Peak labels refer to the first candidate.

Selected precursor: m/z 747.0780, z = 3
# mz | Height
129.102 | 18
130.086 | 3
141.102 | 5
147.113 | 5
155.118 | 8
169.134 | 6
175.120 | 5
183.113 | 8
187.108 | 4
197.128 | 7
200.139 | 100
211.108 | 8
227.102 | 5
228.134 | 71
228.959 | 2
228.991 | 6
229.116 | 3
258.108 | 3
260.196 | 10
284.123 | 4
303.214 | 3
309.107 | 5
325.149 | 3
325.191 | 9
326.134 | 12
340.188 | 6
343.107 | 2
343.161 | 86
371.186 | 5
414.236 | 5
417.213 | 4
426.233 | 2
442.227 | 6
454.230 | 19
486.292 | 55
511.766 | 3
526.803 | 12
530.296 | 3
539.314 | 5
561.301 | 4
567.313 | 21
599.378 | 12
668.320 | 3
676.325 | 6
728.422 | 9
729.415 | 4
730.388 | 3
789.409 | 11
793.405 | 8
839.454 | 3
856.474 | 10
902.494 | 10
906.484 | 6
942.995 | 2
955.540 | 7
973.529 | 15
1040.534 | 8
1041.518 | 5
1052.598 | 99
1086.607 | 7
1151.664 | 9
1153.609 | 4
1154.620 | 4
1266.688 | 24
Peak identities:
* 200.139 = a2
* 228.134 = b2
* 1266.688 = b11
* 973.529 = y8
* 789.409 = y6
* 902.494 = y7
* 1040.534 = b9
* 211.108 = b2-NH3
* 1086.607 = y9
* 340.188 = PLE internal
* 676.325 = y5
* 175.120 = y1
* 1154.620 = b10 13C
* 1153.609 = b10
* 561.301 = y4
* 303.214 = y2
* 511.766 = b9-H2O++
Peptide matches:
1. NLKPLEESEIIAIIDEEKR - 99%
Modifications: none
Intensity explained: 35%
Backbone bonds with an ion: 10 of 18
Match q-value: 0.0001
Measured neutral mass: 2238.212 Da
Residues whose order the peaks leave open: N1-L2, K3-E9

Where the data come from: Sample details: organism: Metallosphaera javensis; material: whole cells; treatment: none (host monoculture). Enzymatic digestion was performed using trypsin. Instrument: Orbitrap Exploris 480 (fragmentation by HCD).